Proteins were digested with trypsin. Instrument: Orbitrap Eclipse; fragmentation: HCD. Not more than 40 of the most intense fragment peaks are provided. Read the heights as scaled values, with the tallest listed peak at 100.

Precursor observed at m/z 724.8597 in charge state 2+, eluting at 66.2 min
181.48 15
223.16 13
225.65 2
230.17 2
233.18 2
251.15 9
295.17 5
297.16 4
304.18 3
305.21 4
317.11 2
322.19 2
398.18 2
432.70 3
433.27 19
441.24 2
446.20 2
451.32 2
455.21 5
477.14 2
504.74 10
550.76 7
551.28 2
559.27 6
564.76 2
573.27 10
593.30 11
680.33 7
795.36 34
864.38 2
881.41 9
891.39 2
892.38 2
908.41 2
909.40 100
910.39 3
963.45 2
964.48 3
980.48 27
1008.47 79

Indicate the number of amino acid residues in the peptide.
Its length is 10 residues.

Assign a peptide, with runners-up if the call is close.
#1 [TMTpro]-QC[Carbamidomethyl]SDNVHIAT - 0.99

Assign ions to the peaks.
441.24 = y4, 433.27 = b1, 593.30 = b2, 680.33 = b3, 795.36 = b4, 909.40 = b5, 1008.47 = b6, 573.27 = b7 2+, 891.39 = b5-H2O, 892.38 = b5-NH3, 564.76 = b7-NH3 2+, 881.41 = a5, 980.48 = a6, 223.16 = internal HI-CO, 251.15 = internal HI, 317.11 = internal SDN, 322.19 = internal HIA, 477.14 = internal C[Carbamidomethyl]SDN, 305.21 = cleaved tag

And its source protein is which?
Geranylgeranyl transferase type-1 subunit beta (Pggt1b, Q8BUY9, Mus musculus), residues 368 to 377.

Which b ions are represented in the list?
b1, b2, b3, b4, b5, b6 and b7.

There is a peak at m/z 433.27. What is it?
Ion b1 is the peak at m/z 433.27: the first residue (Q), charge 1+.